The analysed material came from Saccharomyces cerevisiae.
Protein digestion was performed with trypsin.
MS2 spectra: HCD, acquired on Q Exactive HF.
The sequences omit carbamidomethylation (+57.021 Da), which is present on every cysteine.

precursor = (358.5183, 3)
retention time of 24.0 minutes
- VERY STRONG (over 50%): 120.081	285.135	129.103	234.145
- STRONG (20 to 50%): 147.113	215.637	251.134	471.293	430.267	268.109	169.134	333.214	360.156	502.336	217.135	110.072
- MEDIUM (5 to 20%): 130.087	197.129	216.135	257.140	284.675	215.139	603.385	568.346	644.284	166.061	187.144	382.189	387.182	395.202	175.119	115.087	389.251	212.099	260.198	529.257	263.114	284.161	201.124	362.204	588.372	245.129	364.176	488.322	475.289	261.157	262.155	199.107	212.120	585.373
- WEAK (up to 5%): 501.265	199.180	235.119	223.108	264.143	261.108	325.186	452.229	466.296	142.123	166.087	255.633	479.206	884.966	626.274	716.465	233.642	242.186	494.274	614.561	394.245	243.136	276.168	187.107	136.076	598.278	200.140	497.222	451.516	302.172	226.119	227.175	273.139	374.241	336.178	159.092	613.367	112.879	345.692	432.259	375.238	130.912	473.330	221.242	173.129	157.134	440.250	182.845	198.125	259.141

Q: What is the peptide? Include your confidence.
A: FHPFDPVSK (99%)

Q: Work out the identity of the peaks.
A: 147.113 [y1]; 234.145 [y2]; 333.214 [y3]; 430.267 [y4]; 215.637 [y4^2]; 285.135 [b2]; 382.189 [b3]; 529.257 [b4]; 644.284 [b5]; 129.103 [y1-H2O]; 130.087 [y1-NH3]; 216.135 [y2-H2O]; 264.143 [y5-H2O^2]; 364.176 [b3-H2O]; 626.274 [b5-H2O]; 257.140 [a2]; 501.265 [a4]; 169.134 [internal-PV-CO]; 187.107 [internal-VS]; 197.129 [internal-PV]; 217.135 [internal-PF-CO]; 235.119 [internal-HP]; 245.129 [internal-PF]; 284.161 [internal-PVS]; 360.156 [internal-PFD]; 110.072 [imm H]; 120.081 [imm F]

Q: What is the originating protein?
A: Plasma membrane ATPase 1 (PMA1, P05030), residues 448 to 456; number of other genes with the same peptide: 1.

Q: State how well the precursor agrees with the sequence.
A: By calculation the m/z is 358.5187, which means an error of -1.0 ppm.